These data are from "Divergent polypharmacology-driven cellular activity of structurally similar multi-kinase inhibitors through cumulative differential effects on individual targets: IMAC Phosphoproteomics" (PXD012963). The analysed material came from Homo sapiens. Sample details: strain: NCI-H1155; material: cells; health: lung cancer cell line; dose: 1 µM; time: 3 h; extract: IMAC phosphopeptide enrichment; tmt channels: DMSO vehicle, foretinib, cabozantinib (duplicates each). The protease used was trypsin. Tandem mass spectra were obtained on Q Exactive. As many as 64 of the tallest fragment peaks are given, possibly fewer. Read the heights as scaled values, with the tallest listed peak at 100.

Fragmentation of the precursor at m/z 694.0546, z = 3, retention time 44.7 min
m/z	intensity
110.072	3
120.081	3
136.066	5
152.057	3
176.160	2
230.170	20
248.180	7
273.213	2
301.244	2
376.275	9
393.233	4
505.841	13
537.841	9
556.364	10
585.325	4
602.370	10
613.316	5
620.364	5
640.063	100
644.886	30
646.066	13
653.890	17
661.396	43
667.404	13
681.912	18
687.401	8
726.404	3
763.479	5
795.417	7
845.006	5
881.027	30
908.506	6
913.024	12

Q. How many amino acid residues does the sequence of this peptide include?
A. The peptide has 11 residues.

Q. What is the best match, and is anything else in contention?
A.
#1 [TMT6plex]-YGYLS[Phospho]LPK[TMT6plex]PM[Oxidation]K[TMT6plex]	almost certain, 99%

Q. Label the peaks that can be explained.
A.
376.275: y1 +K[TMT6plex]
620.364: y3 +PM[Oxidation]
537.841: y5++ +PK[TMT6plex]
393.233: b1 +[TMT6plex]-Y
613.316: b3 +GY
726.404: b4 +L
556.364: y3-CH4SO
505.841: y5-CH4SO++
795.417: b5-H3PO4
908.506: b6-H3PO4
681.912: b8-H3PO4++
585.325: a3
661.396: precursor-H3PO4+++
230.170: tag ion